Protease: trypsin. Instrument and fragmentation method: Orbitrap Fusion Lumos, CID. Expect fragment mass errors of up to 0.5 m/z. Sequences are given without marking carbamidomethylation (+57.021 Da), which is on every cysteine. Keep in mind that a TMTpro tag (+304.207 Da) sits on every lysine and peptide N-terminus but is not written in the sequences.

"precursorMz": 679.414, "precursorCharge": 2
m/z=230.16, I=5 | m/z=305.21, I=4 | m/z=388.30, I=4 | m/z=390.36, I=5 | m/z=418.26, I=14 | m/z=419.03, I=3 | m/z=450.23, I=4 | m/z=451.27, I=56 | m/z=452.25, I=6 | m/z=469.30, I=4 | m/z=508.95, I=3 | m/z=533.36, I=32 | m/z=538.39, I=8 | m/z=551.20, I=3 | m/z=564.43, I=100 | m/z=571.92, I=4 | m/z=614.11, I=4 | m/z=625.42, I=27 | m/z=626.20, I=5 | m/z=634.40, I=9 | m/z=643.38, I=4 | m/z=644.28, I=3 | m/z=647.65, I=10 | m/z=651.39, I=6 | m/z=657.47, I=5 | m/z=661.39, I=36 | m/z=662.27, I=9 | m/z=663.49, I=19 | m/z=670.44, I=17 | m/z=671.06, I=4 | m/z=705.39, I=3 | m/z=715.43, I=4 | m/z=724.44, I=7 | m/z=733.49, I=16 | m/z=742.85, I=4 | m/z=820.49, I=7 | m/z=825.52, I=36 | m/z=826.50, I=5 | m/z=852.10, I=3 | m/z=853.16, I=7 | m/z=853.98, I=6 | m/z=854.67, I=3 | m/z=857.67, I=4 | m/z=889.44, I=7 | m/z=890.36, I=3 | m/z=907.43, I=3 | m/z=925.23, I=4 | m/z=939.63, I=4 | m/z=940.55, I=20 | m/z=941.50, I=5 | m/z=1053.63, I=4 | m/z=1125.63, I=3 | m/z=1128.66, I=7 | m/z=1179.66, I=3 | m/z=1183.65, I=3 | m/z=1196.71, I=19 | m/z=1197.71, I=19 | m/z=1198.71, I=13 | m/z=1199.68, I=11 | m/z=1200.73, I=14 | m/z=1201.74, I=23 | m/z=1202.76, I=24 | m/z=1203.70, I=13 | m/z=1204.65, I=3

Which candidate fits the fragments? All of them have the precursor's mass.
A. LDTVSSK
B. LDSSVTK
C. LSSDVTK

Choose A, LDTVSSK.

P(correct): 99%
What each peak is:
390.36 a1
418.26 b1
451.27 y1
452.25 y1 M+1
533.36 b2
538.39 y2
625.42 y3
634.40 b3
670.44 prec-H2O^2
715.43 b4-H2O
724.44 y4
733.49 b4
820.49 b5
825.52 y5
826.50 y5 M+1
889.44 b6-H2O
890.36 b6-H2O M+1
907.43 b6
940.55 y6
941.50 y6 M+1